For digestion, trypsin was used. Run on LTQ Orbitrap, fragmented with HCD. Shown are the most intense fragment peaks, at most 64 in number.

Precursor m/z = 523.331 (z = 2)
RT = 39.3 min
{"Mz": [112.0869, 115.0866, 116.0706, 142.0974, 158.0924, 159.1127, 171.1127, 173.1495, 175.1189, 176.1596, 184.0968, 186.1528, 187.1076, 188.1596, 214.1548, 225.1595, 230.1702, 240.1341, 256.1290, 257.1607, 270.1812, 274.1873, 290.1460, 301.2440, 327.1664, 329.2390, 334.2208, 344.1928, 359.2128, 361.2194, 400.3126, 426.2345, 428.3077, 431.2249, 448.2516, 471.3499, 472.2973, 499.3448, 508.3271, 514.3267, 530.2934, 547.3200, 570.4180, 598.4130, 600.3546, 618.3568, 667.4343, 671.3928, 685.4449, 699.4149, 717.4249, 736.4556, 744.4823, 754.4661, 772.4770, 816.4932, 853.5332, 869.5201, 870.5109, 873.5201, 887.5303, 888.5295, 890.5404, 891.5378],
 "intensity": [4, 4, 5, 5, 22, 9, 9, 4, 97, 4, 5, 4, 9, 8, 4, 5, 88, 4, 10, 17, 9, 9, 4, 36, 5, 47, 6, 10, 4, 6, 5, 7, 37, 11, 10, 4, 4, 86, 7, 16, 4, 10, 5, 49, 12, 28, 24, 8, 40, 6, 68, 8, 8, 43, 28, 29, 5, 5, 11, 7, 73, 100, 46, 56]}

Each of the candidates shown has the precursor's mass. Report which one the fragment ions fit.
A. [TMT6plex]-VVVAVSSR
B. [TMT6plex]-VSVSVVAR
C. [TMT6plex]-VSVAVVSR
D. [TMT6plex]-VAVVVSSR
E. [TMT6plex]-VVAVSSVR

The answer is [TMT6plex]-VVAVSSVR, option E. Number of matched b and y ions: 8 for A, 4 for B, 6 for C, 8 for D and 14 for E.

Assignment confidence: 99%
Ions assigned: {"y1": 175.1189, "y2": 274.1873, "y3": 361.2194, "y4": 448.2516, "y5": 547.3200, "y6": 618.3568, "y7": 717.4249, "y7(2+)": 359.2128, "b1": 329.2390, "b2": 428.3077, "b3": 499.3448, "b4": 598.4130, "b5": 685.4449, "b6": 772.4770, "y1-17": 158.0924, "y2-17": 257.1607, "y3-17": 344.1928, "y4-17": 431.2249, "y5-17": 530.2934, "y7-18": 699.4149, "b5-18": 667.4343, "b6-18": 754.4661, "b7-18": 853.5332, "a1": 301.2440, "a2": 400.3126, "a3": 471.3499, "a4": 570.4180, "a6": 744.4823, "parent-18(2+)": 514.3267, "internal-VS-28": 159.1127, "internal-VA": 171.1127, "internal-VS": 187.1076, "internal-VAV": 270.1812, "immonium R-17": 112.0869, "intact tag": 230.1702}